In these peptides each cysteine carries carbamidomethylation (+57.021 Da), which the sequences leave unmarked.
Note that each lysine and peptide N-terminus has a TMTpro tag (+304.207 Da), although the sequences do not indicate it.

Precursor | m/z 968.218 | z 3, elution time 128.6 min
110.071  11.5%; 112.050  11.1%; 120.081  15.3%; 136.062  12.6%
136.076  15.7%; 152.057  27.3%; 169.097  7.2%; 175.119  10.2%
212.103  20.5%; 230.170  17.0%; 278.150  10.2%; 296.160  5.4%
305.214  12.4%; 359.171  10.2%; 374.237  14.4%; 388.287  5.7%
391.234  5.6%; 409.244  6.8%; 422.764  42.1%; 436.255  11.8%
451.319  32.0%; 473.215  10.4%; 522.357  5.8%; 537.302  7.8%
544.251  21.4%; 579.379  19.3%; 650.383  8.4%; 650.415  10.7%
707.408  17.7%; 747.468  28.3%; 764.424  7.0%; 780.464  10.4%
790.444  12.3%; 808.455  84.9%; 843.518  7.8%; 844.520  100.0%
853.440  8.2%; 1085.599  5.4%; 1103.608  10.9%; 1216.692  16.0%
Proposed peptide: MTLGTPPTLPNFNALSVPPAGAK (confidence 0.99)
Modified residues: only the fixed ones
Calculated monoisotopic mass: 2901.6283 Da
Explained intensity: 80%
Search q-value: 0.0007
From protein: SCY1-like protein 2 (SCYL2, Q6P3W7)
Species: Homo sapiens
Neutral mass: 2901.632 Da
Residues whose order the peaks leave open: P6-T8, P10-V17
Ion assignments: 120.081 F immonium, 169.097 internal PA, 212.103 internal PN, 278.150 internal TPP-H2O, 296.160 internal TPP, 305.214 intact tag, 359.171 internal PNF, 374.237 y(5)++, 409.244 internal PPTL, 422.764 y(6)++, 436.255 b(1), 451.319 y(1), 473.215 internal PNFN, 522.357 y(2), 537.302 b(2), 544.251 internal PNFNA, 579.379 y(3), 650.383 b(3), 650.415 y(4), 707.408 b(4), 747.468 y(5), 780.464 a(5), 790.444 b(5)-H2O, 808.455 b(5), 844.520 y(6), 1085.599 b(8)-H2O, 1103.608 b(8), 1216.692 b(9)

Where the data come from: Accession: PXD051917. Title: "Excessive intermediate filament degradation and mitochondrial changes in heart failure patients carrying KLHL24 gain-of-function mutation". Taxonomy: Homo sapiens. The peptides result from digestion with trypsin. The measurements used Orbitrap Exploris 480 as the mass spectrometer and HCD for fragmentation.